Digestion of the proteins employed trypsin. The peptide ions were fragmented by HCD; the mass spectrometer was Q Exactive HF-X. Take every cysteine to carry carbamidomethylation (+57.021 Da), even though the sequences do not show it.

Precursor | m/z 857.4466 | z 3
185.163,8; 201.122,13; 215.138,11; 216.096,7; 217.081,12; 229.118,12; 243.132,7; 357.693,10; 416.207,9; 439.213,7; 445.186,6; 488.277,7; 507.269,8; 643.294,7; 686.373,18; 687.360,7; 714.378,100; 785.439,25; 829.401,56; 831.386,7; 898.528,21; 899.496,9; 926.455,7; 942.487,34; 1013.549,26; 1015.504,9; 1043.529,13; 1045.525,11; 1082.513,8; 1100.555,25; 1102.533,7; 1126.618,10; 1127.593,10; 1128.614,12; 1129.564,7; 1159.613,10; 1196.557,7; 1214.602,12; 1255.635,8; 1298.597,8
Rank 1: TDLDKLVIDLETNGTIDPEEAIR 99%
Molecular formula: C110H184N28O42
Theoretical neutral mass: 2569.3123 Da
Precursor mass error: +2.2 ppm
Bond coverage: 14 of 22
Observed mass: 2569.318 Da
Residues the ladder does not order: T1-D2, L3-D4, K5-L6, E11-T12, P18-E19, E20-R23
Peak labels:
201.122 internal-DL-CO
215.138 internal-TI
216.096 internal-TN
217.081 b2
229.118 internal-DL
243.132 internal-LE
357.693 y6 2+
445.186 b4
488.277 y4
686.373 b6
714.378 y6
785.439 b7
829.401 y7
898.528 b8
942.487 y8
1013.549 b9
1043.529 y9
1100.555 y10
1126.618 b10
1214.602 y11